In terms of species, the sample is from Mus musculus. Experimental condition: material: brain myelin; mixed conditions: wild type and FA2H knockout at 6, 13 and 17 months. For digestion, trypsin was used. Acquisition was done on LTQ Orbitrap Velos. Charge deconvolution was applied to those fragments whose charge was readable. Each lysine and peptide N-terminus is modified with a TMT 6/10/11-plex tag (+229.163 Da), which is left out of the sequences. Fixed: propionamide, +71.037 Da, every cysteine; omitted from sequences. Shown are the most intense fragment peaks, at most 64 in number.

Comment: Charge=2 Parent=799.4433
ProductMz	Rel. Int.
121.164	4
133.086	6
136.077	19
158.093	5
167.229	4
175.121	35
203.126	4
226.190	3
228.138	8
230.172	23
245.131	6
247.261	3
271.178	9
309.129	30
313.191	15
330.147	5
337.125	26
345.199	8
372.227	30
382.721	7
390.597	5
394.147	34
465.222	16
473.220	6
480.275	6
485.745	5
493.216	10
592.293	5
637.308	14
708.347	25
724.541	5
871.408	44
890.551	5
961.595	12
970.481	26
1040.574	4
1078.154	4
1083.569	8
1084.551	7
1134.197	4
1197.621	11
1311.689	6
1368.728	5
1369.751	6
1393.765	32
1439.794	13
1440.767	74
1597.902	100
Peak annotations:
  136.08 Imm-Y
  158.09 y1-17
  175.12 y1
  230.17 tag ion
  271.18 y2-17
  345.20 b1
  480.28 a2
  637.31 b3
  708.35 b4
  871.41 b5
  890.55 y7
  961.60 y8
  970.48 b6
  1083.57 b7
  1197.62 b8
  1597.90 precursor
Likeliest peptide: S[Formyl]YEAYVLNIIR
Assignment confidence: highly likely
PTMs: formylation on S1 | Theoretical neutral mass: 1596.8714 Da | Precursor error: +0.4 ppm | Protein's organism: Mus musculus | Observed mass: 1596.872 Da